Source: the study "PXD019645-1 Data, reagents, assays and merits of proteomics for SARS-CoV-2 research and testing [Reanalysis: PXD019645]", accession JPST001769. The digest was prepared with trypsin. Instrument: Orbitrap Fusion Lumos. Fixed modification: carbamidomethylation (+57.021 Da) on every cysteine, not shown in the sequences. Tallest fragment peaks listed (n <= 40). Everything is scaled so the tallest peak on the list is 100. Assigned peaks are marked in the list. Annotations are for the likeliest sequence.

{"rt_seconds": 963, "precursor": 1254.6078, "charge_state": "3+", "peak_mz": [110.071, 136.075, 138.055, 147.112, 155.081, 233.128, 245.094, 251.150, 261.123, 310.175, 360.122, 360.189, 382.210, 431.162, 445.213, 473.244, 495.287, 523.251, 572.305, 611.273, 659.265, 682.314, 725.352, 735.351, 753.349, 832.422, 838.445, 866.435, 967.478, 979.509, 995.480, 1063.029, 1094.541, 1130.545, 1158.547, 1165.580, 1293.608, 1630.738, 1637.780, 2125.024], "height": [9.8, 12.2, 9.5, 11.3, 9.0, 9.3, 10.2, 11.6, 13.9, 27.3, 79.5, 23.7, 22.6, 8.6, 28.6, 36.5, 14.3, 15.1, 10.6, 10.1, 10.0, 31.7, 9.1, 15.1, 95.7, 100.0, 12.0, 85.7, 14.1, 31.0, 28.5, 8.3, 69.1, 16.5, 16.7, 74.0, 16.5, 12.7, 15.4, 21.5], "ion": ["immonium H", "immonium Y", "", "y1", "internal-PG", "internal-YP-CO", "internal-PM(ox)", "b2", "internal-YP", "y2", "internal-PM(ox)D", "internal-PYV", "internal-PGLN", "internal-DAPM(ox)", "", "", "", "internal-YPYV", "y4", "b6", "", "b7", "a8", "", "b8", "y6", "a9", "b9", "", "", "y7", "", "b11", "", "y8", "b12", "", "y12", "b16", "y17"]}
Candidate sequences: {"HLDSSAAAIIDAPM(ox)DIPGLNLSQQEYYPYVYYK": 0.99}
Mods: oxidation on M14
Molecular formula: C172H253N39O54S
Calculated mass: 3760.7971 Da
Precursor mass error: +1.2 ppm
Bonds covered: 15 of 32
Residues whose order the peaks leave open: H1-L2, D3-A6, I10-D11, P13-I16, P17-L21, S22-E25, P28-Y29, V30-Y31